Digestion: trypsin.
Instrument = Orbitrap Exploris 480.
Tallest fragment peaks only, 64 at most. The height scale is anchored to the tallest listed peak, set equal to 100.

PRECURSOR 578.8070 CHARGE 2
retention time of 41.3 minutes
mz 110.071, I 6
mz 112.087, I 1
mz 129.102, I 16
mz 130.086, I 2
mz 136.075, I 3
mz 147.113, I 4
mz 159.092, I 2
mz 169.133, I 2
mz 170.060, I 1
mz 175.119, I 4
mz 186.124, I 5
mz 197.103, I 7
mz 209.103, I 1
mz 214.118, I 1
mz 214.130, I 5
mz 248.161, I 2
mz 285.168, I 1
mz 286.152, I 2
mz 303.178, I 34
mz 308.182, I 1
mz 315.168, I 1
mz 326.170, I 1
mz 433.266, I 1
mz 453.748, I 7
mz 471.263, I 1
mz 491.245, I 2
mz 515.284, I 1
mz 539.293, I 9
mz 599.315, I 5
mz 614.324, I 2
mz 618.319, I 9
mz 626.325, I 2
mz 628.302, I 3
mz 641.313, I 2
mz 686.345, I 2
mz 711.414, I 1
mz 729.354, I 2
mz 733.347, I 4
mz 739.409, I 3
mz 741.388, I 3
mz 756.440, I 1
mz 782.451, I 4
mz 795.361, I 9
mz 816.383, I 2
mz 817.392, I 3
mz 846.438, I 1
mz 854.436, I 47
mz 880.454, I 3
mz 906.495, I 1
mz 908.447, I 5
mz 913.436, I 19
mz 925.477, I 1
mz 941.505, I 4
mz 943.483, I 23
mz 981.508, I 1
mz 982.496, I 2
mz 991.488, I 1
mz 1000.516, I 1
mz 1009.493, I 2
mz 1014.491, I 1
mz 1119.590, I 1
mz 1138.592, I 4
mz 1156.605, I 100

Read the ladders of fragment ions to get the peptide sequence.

Taking the precursor at m/z 578.8070 with its charge of 2+, we get a neutral mass of 1155.599 Da.

The y series goes from the C-terminus, and its starting value is water plus a proton (19.018):
y1 175.119: +156.101 = R
y2 303.178: +128.059 = Q
y 618.319: +315.141 = a gap consistent with E + W
y 733.347: +115.028 = D
y 846.438: +113.091 = L/I
y 943.483: +97.045 = P
Remainder from the last y ion to MH+: 213.12 = a gap consistent with G + R, or N + V

The b series goes from the N-terminus, and its starting value is a proton (1.007):
b2 214.130: +213.123 = a gap consistent with G + R, or N + V
b 539.293: +325.163 = a gap, left open
b 626.325: +87.032 = S
b 739.409: +113.084 = L/I
b 854.436: +115.027 = D
b 982.496: +128.060 = Q
From the end of the b ladder to the whole peptide (MH+, less water): 156.10 = R

These singly charged ions give only part of the sequence: {213.123}PLDSLDQR. Mass does not tell L from I, so L stands for either.

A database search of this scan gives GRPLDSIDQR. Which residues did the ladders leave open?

213.123 Da is GR, whose residues add up to 213.123.
Whole peptide: calculated 1155.600 Da, measured 1155.599.

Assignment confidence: confident
Identified fragments:
y1 +R: 175.119
y2 +Q: 303.178
y5 +SID: 618.319
y6 +D: 733.347
y7 +L: 846.438
y8 +P: 943.483
b2 +GR: 214.130
b5 +PLD: 539.293
b6 +S: 626.325
b7 +I: 739.409
b8 +D: 854.436
b9 +Q: 982.496
y2-H2O: 285.168
y2-NH3: 286.152
y8-H2O: 925.477
b2-NH3: 197.103
a7: 711.414
p: 1156.605
internal PLD: 326.170
internal PLDSID: 641.313
imm. R-NH3: 112.087